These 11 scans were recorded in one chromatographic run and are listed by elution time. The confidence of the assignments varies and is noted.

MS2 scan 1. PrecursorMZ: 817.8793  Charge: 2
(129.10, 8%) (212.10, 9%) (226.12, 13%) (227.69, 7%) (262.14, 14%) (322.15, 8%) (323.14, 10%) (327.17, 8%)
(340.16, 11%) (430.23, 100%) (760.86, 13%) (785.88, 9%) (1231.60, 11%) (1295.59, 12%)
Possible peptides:
1. NPQTQEM[+15.9949]MTKPADK (toss-up)
2. NPQTQEMM[+15.9949]TKPADK (toss-up)
Localization is not certain.
Peak assignments, assuming the first: 129.10 y1-H2O; 212.10 b2; 226.12 int PQ; 262.14 y2; 322.15 b3-H2O; 323.14 b3-NH3; 327.17 int PQT; 340.16 b3; 430.23 y4; 760.86 y13++; 785.88 precursor-CH4SO++; 1231.60 y11-CH4SO; 1295.59 y11

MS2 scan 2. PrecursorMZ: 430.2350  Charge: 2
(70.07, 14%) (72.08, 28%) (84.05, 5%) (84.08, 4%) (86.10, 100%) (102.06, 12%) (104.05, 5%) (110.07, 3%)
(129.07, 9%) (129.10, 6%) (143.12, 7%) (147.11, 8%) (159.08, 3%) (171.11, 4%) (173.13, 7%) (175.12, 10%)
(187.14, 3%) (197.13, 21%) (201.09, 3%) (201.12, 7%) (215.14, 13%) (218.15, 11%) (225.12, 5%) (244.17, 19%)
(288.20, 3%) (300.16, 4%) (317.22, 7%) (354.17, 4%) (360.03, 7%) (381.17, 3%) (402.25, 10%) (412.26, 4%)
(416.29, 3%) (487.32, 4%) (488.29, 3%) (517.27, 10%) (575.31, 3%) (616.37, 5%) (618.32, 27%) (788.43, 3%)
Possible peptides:
1. AGITDLNR (near certain)
Peak assignments: 86.10 imm. L/I; 129.07 b2; 143.12 int GI-CO; 171.11 int GI; 175.12 y1; 187.14 int IT-CO; 197.13 int IT-H2O; 215.14 int IT; 402.25 y3; 517.27 y4; 618.32 y5; 788.43 y7

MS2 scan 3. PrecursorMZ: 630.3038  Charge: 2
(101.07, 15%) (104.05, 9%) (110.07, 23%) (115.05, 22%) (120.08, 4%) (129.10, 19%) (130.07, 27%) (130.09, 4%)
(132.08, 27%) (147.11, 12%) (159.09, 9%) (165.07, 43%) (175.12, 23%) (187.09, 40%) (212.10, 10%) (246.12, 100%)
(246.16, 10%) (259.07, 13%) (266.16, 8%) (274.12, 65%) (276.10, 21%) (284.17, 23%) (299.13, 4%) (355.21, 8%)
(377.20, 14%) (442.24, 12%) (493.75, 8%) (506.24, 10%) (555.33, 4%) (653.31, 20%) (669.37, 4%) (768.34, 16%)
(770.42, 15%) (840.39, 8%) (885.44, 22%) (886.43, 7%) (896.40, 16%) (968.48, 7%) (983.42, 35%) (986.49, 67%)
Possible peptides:
1. SWTDTNLSAHK (near certain)
Peak assignments: 110.07 imm. H; 129.10 y1-H2O; 130.09 y1-NH3; 147.11 y1; 159.09 imm. W; 246.12 a2; 266.16 y2-H2O; 274.12 b2; 284.17 y2; 355.21 y3; 377.20 y7-NH3++; 442.24 y4; 493.75 y9++; 555.33 y5; 669.37 y6; 770.42 y7; 885.44 y8; 968.48 y9-H2O; 986.49 y9
Apparently also in the isolation window: M[+15.9949]QSQDFEMAR/2 at m/z 629.76, with 175.12 y1; 246.16 y2; 276.10 b2; 506.24 y4; 653.31 y5; 768.34 y6; 896.40 y7; 983.42 y8

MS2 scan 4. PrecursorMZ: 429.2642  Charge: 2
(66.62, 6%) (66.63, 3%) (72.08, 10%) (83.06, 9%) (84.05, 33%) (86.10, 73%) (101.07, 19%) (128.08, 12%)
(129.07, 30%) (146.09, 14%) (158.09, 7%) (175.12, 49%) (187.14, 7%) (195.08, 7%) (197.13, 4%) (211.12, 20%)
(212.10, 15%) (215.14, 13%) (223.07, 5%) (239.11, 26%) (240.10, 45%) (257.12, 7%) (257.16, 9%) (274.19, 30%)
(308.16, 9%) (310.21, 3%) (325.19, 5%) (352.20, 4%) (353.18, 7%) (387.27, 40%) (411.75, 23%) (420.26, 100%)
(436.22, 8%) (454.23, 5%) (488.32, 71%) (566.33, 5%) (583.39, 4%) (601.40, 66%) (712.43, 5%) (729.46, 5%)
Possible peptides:
1. QQLTLVR (near certain)
Peak assignments: 72.08 imm. V; 84.05 imm. Q-NH3; 86.10 imm. L/I; 101.07 a1; 158.09 y1-NH3; 175.12 y1; 187.14 int LT-CO; 197.13 int LT-H2O; 215.14 int LT; 239.11 b2-H2O; 240.10 b2-NH3; 257.12 b2; 257.16 y2-NH3; 274.19 y2; 352.20 b3-H2O; 353.18 b3-NH3; 387.27 y3; 420.26 precursor-H2O++; 454.23 b4-NH3; 488.32 y4; 566.33 b5-H2O; 583.39 y5-H2O; 601.40 y5; 712.43 y6-NH3; 729.46 y6

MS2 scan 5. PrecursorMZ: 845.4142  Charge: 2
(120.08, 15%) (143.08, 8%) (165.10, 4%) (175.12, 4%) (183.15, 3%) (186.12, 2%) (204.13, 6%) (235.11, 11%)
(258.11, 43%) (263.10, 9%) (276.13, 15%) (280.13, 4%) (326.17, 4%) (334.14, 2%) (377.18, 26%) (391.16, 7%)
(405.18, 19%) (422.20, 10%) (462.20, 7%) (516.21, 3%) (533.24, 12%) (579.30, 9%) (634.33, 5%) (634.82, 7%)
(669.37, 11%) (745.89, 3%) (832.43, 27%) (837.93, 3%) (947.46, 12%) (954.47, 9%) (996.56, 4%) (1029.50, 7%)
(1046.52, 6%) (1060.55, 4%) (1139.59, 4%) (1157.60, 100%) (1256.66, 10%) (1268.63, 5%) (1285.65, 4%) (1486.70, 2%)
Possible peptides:
1. AADFQPIDYPRPDGK (near certain)
Peak assignments: 120.08 imm. F; 143.08 b2; 186.12 y2-H2O; 204.13 y2; 235.11 int DF-CO; 258.11 b3; 263.10 int DF; 276.13 int FQ; 326.17 int PID; 334.14 int ADF; 377.18 a4; 391.16 int DFQ; 405.18 b4; 462.20 int ADFQ; 516.21 b5-NH3; 533.24 b5; 579.30 y10++; 634.33 y11-H2O++; 634.82 y11-NH3++; 669.37 y6; 832.43 y7; 947.46 y8; 1060.55 y9; 1139.59 y10-H2O; 1157.60 y10; 1268.63 y11-NH3; 1285.65 y11; 1486.70 b13

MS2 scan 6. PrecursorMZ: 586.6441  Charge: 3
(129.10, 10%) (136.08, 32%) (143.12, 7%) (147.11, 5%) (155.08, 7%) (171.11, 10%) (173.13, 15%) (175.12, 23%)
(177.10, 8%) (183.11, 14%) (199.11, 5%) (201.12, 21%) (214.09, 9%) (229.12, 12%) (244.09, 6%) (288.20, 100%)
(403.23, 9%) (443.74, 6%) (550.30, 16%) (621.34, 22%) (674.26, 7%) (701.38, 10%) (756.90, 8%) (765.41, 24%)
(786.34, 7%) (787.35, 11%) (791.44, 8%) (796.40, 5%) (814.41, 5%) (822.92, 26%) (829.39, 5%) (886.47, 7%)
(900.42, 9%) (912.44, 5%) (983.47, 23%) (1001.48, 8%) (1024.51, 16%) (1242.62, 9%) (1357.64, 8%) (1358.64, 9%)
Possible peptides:
1. LDQVRPEEGLAFDIR (near certain)
Peak assignments: 143.12 int GL-CO; 171.11 int GL; 175.12 y1; 201.12 a2; 229.12 b2; 244.09 int DQ; 288.20 y2; 403.23 y3; 550.30 y4; 621.34 y5; 701.38 y12++; 756.90 y13-NH3++; 765.41 y13++; 791.44 y7; 814.41 y14-NH3++; 822.92 y14++; 1024.51 b9

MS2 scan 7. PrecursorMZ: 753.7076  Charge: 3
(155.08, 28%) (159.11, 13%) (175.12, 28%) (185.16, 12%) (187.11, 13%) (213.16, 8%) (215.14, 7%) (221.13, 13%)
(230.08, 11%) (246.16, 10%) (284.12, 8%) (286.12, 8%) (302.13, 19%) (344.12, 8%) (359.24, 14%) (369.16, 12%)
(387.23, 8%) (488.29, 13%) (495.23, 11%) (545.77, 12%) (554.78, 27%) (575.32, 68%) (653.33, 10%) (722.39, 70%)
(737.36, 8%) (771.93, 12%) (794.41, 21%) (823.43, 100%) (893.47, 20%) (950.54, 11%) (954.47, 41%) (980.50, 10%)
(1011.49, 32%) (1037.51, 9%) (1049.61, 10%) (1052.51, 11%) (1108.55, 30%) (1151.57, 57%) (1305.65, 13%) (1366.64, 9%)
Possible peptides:
1. VSDILEHVSGNPGMTFSELAR (near certain)
Peak assignments: 155.08 int PG; 159.11 a2; 175.12 y1; 187.11 b2; 246.16 y2; 284.12 b3-H2O; 286.12 int PGM; 302.13 b3; 359.24 y3; 488.29 y4; 545.77 y10-H2O++; 554.78 y10++; 575.32 y5; 653.33 b13++; 722.39 y6; 794.41 b7; 823.43 y7; 893.47 b8; 954.47 y8; 980.50 b9; 1011.49 y9; 1108.55 y10; 1151.57 b11; 1305.65 b13; 1366.64 y13

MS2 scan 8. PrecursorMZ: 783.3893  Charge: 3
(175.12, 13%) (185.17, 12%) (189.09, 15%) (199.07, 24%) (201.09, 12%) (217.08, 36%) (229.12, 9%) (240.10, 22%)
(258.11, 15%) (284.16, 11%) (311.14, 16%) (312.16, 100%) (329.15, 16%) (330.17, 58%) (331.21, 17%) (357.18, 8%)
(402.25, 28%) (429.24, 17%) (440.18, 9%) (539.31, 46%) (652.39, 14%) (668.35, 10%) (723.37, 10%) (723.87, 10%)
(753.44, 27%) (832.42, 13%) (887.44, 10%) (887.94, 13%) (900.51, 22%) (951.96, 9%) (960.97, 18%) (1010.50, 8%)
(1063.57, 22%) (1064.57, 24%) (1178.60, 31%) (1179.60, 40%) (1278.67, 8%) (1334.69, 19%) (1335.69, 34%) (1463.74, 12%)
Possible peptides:
1. DTLVEQAEQGVDYFTIHAGVR (near certain)
Peak assignments: 175.12 y1; 189.09 a2; 199.07 b2-H2O; 201.09 int AE; 217.08 b2; 229.12 int VE; 240.10 int EQ-H2O; 258.11 int EQ; 311.14 int EQA-H2O; 312.16 b3-H2O; 329.15 int EQA; 330.17 b3; 331.21 y3; 357.18 int VEQ; 402.25 y4; 429.24 b4; 539.31 y5; 652.39 y6; 723.37 y13-NH3++; 723.87 y13-NH3++ 13C; 753.44 y7; 887.44 y16-NH3++; 887.94 y16-NH3++ 13C; 900.51 y8; 951.96 y17-NH3++; 1063.57 y9; 1064.57 y9 13C; 1178.60 y10; 1179.60 y10 13C; 1334.69 y12

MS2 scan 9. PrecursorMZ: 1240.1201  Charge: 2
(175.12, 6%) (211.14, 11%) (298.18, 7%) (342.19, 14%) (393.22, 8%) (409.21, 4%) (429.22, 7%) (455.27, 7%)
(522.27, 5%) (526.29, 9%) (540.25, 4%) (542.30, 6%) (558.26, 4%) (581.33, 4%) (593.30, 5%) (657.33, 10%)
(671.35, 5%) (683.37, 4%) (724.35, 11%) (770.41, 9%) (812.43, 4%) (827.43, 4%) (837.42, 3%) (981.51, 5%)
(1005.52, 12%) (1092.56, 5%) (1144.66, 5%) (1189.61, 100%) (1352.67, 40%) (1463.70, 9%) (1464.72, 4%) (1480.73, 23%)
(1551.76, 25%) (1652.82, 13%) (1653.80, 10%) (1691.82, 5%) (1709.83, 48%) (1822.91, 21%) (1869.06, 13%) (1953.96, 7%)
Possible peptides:
1. VESPLMLGTAQYPSPAIMAEAFR (near certain)
Peak assignments: 175.12 y1; 211.14 int PL; 298.18 int SPL; 342.19 int PLM; 393.22 y3; 429.22 int SPLM; 455.27 int PLML; 522.27 y4; 526.29 b5; 593.30 y5; 657.33 b6; 724.35 y6; 770.41 b7; 827.43 b8; 837.42 y7; 981.51 b10-H2O; 1005.52 y9; 1189.61 y11; 1352.67 y12; 1463.70 y13-NH3; 1480.73 y13; 1551.76 y14; 1652.82 y15; 1691.82 y16-H2O; 1709.83 y16; 1822.91 y17; 1953.96 y18

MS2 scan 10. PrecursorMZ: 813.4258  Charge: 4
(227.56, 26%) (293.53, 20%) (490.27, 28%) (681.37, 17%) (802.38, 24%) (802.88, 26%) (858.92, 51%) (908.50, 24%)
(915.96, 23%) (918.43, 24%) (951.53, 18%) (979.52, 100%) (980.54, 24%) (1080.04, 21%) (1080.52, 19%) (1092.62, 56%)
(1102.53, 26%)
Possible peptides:
1. LNRPEALNALNSQLLSELGDALADADRNEK (very likely)
Peak assignments: 490.27 b9++; 681.37 b6; 802.38 y15++; 802.88 y15++ 13C; 858.92 y16++; 908.50 b8; 918.43 y8; 979.52 b9; 980.54 b18-NH3++; 1080.04 y20++; 1092.62 b10; 1102.53 y10

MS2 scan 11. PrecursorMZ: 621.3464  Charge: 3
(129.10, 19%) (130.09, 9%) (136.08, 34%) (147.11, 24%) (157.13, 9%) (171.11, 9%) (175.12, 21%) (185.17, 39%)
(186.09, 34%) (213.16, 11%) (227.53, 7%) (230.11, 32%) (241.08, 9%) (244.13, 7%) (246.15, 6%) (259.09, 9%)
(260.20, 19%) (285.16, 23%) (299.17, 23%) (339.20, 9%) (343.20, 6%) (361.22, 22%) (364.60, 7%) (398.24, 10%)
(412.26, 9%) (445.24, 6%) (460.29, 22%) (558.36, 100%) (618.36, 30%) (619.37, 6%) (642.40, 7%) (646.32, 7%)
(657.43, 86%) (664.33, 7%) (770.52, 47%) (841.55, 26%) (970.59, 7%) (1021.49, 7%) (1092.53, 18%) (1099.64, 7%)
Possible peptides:
1. IGYSVSGVEEALVGQILK (near certain)
Peak assignments: 129.10 y1-H2O; 130.09 y1-NH3; 136.08 imm. Y; 147.11 y1; 171.11 b2; 185.17 int LV-CO; 186.09 int GQ; 213.16 int LV; 241.08 int EE-H2O; 244.13 int VSG; 259.09 int EE; 260.20 y2; 285.16 int VGQ; 299.17 int GQI; 343.20 int VSGV; 398.24 int LVGQ; 412.26 int GQIL; 558.36 y5; 646.32 b7-H2O; 657.43 y6; 664.33 b7; 770.52 y7; 841.55 y8; 970.59 y9; 1021.49 b10; 1092.53 b11; 1099.64 y10

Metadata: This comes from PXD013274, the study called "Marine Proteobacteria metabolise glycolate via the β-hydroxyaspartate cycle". The sample was prepared from Paracoccus denitrificans PD1222. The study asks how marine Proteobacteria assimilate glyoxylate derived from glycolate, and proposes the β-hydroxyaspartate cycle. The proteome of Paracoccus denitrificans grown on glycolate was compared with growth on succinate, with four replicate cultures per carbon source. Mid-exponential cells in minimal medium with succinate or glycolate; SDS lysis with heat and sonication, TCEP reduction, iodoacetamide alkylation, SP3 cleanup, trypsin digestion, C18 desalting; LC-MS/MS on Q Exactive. Sample details: strain: PD1222; material: cells; time: mid-exponential phase; extract: SDS lysate, tryptic peptides (SP3). Enzyme: trypsin. MS used: Q Exactive.